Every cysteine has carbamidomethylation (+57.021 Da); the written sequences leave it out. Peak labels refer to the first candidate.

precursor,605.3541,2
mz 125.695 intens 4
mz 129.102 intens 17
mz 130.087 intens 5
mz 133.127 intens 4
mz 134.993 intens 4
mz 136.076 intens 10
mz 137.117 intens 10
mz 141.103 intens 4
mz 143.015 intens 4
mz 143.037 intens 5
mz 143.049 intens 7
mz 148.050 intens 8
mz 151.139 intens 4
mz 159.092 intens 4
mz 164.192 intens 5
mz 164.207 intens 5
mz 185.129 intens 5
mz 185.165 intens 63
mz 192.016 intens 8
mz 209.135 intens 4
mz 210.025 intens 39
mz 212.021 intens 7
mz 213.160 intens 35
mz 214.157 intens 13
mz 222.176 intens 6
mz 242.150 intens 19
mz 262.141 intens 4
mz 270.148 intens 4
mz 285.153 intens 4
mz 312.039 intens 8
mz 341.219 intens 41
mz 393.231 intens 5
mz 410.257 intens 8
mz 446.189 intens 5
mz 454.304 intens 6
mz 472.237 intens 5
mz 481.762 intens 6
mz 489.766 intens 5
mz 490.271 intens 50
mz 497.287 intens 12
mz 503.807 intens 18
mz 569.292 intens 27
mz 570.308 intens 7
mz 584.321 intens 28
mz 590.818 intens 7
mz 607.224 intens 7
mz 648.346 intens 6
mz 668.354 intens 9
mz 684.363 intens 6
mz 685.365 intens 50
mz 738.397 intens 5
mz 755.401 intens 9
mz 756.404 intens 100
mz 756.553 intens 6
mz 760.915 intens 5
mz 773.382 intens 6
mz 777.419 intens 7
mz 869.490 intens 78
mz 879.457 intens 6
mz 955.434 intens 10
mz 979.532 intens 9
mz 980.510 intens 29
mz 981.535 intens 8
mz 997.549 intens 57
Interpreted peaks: 133.127 = y1-H2O, 151.139 = y1, 185.129 = internal-IA, 185.165 = a2, 213.160 = b2, 214.157 = internal-IQ-CO, 222.176 = y2, 242.150 = internal-IQ, 341.219 = b3, 393.231 = y4-NH3, 410.257 = y4, 454.304 = b4, 490.271 = y10-H2O++, 497.287 = y5, 584.321 = y6, 685.365 = y7, 738.397 = y8-H2O, 756.404 = y8, 869.490 = y9, 979.532 = y10-H2O, 997.549 = y10
Best match: VIQIATSSSTAK[Label:2H(4)] [0.99]
Mods: a SILAC label on K12
Molecular formula: C51H88[2H]4N14O19
Monoisotopic mass: 1208.6914 Da
Precursor error: +1.8 ppm
Cleavages seen: 9 of 11
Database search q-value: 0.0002
From protein: ATP-dependent RNA helicase DHX30 (DHX30, Q7L2E3)
Protein positions: 252-263
Taxon: Homo sapiens
Neutral mass: 1208.694 Da
Order not shown by the fragments: V1-I2, S9-T10

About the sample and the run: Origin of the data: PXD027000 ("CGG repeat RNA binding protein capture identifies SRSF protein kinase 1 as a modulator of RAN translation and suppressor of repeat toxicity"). Derived from Homo sapiens. Proteins were digested with trypsin. Instrument: Orbitrap Fusion, HCD.